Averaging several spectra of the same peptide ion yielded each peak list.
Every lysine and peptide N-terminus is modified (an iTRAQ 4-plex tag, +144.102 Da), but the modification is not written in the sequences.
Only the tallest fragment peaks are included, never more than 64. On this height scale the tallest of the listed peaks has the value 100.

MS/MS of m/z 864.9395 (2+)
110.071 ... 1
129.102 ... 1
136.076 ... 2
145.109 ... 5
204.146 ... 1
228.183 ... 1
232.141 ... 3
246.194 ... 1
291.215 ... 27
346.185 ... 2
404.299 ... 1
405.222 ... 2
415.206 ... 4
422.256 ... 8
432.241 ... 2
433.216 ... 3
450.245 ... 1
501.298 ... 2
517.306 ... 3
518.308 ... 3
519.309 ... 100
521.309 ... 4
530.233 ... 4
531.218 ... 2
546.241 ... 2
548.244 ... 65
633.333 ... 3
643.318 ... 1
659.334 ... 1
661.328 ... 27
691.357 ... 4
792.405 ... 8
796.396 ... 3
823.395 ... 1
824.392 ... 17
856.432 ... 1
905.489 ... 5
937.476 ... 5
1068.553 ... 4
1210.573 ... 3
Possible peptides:
* SNSDIYITGDPMK (confidence 99%)
Elemental formula: C69[13C]6H121N17[15N]2O25S | Intensity explained: 93%
Fragment assignments: 136.076 [imm. Y], 145.109 [whole tag], 204.146 [a1], 232.141 [b1], 291.215 [y1], 346.185 [b2], 405.222 [a3], 415.206 [b3-H2O], 422.256 [y2], 433.216 [b3], 501.298 [y3-H2O], 519.309 [y3], 530.233 [b4-H2O], 531.218 [b4-NH3], 548.244 [b4], 633.333 [a5], 643.318 [b5-H2O], 661.328 [b5], 691.357 [y5], 792.405 [y6], 796.396 [a6], 824.392 [b6], 856.432 [prec-NH3++], 905.489 [y7], 937.476 [b7], 1068.553 [y8], 1210.573 [b10]

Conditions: The sample was taken from Plasmodium falciparum. Fragmentation was done with HCD.